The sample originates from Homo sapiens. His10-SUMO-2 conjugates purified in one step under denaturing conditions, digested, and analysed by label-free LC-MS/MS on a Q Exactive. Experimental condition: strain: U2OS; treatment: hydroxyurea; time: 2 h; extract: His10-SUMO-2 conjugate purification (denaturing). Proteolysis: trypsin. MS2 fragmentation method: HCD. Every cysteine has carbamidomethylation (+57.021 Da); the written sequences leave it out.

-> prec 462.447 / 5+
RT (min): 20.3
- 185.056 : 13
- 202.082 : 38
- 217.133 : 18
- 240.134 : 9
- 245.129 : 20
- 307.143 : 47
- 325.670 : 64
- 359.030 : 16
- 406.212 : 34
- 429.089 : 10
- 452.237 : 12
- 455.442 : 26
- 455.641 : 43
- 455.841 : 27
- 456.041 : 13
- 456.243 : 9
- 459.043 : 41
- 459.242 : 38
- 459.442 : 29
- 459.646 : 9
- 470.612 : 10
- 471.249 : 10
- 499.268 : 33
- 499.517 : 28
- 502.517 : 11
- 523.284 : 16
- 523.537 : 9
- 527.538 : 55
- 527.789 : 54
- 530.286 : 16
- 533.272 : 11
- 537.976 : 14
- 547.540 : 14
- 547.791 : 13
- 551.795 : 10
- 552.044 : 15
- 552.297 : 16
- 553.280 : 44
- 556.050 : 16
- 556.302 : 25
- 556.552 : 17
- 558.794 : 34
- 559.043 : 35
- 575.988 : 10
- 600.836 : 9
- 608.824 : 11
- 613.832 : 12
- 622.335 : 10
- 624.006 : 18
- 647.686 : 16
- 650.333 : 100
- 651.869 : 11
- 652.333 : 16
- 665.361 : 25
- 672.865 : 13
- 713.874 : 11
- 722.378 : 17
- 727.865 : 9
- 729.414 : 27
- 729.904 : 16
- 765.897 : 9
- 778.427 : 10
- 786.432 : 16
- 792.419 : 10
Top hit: SNLIRHQRTHTGEKPFVCK
Match probability: 99%
Calculated monoisotopic mass: 2307.2019 Da; Protein: Zinc finger protein OZF (ZNF146, Q15072); Protein positions: 113-131; Species: Homo sapiens; Order not shown by the fragments: S1-N2, I4-R8, T9-H10, G12-E13, C18-K19
Ion assignments: 650.333 is y5, 325.670 is y5++, 307.143 is y2, 553.280 is y4, 459.043 is parent-NH3^5, 202.082 is b2, 459.242 is parent-NH3^5 iso1, 406.212 is y3, 459.442 is parent-NH3^5 iso2, 665.361 is y16+++, 652.333 is y11++, 672.865 is b11++, 185.056 is b2-NH3, 613.832 is b10-NH3++, 533.272 is y9++, 622.335 is b10++, 778.427 is y6, 459.646 is parent-NH3^5 iso3, 765.897 is b13++